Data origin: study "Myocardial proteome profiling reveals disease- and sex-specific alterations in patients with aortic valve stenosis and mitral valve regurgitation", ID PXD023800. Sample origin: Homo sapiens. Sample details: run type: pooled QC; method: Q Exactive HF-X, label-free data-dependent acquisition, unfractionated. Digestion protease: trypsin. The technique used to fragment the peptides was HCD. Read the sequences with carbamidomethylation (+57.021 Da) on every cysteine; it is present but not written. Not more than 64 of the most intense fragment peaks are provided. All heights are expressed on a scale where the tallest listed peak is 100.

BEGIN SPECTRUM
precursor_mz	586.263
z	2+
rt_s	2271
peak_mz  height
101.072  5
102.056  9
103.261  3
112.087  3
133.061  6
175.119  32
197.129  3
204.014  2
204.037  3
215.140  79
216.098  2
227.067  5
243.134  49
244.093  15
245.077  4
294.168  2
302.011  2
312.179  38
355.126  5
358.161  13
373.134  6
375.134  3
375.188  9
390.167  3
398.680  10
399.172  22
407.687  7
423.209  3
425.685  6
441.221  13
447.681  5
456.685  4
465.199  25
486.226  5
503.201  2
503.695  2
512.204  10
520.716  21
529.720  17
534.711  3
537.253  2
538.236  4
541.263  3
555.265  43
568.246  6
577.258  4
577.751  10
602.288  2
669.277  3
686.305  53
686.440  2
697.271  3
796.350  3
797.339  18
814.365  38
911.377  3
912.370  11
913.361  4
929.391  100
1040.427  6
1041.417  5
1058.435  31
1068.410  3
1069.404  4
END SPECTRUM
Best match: LEDQMNEHR (99%)
Monoisotopic mass: 1170.5088 Da
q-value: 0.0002
Fragment matches:
101.072 imm. Q
102.056 imm. E
112.087 imm. R-NH3
175.119 y_1
215.140 a_2
216.098 int DQ-CO
227.067 int ED-H2O
243.134 b_2
244.093 int DQ
245.077 int ED
294.168 y_2-H2O
312.179 y_2
355.126 int EDQ-H2O
358.161 b_3
373.134 int EDQ
375.134 int DQM
398.680 y_6-H2O^2
399.172 y_6-NH3^2
407.687 y_6^2
423.209 y_3-H2O
441.221 y_3
456.685 y_7-NH3^2
465.199 y_7^2
486.226 b_4
520.716 y_8-H2O^2
529.720 y_8^2
537.253 y_4-H2O
538.236 y_4-NH3
555.265 y_4
577.258 prec-H2O^2
577.751 prec-NH3^2
669.277 y_5-NH3
686.305 y_5
796.350 y_6-H2O
797.339 y_6-NH3
814.365 y_6
911.377 y_7-H2O
912.370 y_7-NH3
929.391 y_7
1040.427 y_8-H2O
1041.417 y_8-NH3
1058.435 y_8